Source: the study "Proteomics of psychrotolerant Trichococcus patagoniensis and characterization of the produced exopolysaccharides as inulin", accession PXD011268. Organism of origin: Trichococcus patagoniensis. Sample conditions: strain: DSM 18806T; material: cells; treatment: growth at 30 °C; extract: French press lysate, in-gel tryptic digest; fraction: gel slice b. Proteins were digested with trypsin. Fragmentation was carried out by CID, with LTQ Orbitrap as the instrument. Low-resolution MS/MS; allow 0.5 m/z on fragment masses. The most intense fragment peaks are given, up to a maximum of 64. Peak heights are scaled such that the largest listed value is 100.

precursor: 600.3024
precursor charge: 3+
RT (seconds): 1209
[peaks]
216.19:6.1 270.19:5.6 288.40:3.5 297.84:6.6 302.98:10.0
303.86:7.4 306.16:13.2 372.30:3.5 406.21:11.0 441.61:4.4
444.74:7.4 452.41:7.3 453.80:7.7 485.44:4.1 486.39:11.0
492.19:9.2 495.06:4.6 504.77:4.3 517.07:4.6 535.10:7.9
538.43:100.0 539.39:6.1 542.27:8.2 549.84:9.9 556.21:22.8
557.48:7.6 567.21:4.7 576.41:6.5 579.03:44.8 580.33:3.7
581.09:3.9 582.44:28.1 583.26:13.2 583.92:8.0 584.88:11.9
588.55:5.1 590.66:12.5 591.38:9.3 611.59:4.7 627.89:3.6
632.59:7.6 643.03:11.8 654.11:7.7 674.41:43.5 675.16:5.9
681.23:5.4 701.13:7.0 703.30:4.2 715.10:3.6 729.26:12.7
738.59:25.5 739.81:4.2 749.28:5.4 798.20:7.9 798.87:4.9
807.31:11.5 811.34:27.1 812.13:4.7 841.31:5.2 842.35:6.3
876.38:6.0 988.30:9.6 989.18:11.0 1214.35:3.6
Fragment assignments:
302.98 y2
306.16 b3-H2O
406.21 y7^2
538.43 y13^3
542.27 b14^3
581.09 b5-H2O
643.03 b11^2
674.41 y11^2
729.26 y12-H2O^2
738.59 y12^2
807.31 y13^2
811.34 y7
841.31 b7
988.30 b8
Hits:
1) SVHQFEIM(ox)PQAPDKR	confident
Calculated monoisotopic mass: 1797.8832 Da
Matched intensity: 42%
Backbone bonds with an ion: 8 of 14
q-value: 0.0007
Protein match: Glutamate synthase (NADH) small subunit (C8U37_10540, A0A2T5IMU9)
Protein's organism: Trichococcus patagoniensis
Neutral mass: 1797.885 Da
Residues the ladder does not order: S1-V2, F5-I7, P9-A11, P12-D13